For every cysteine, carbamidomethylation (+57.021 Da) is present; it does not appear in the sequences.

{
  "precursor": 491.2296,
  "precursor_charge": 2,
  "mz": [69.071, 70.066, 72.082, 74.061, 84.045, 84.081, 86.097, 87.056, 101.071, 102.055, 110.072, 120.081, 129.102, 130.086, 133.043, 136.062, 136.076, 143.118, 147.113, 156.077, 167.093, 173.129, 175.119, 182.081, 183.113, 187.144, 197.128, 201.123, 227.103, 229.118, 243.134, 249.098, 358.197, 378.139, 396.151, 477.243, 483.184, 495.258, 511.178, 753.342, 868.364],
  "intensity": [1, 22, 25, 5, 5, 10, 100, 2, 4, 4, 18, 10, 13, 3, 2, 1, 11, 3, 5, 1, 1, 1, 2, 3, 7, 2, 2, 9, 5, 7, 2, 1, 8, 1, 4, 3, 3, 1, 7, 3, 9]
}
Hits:
#1 LDEEHPEL (0.60)
Observed mass: 980.445 Da
Annotated peaks:
m/z 70.066: imm(P)
m/z 84.045: imm(E-H2O)
m/z 86.097: imm(L/I)
m/z 102.055: imm(E)
m/z 110.072: imm(H)
m/z 201.123: a2
m/z 227.103: PE internal
m/z 229.118: b2
m/z 243.134: y2-H2O
m/z 358.197: y3
m/z 378.139: EEH-H2O internal
m/z 396.151: EEH internal
m/z 477.243: y4-H2O
m/z 495.258: y4
m/z 511.178: DEEH internal
m/z 753.342: y6
m/z 868.364: y7

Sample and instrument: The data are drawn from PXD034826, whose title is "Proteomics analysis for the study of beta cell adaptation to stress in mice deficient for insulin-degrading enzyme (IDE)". The origin of the sample is Mus musculus. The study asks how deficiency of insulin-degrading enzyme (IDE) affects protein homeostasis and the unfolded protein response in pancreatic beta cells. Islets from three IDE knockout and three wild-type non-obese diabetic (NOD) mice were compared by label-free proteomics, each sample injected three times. Sample details: strain: NOD; material: pancreatic islets. The proteins had been digested by trypsin. Spectra were acquired on timsTOF. Note that fragments of known charge are reported as if singly charged.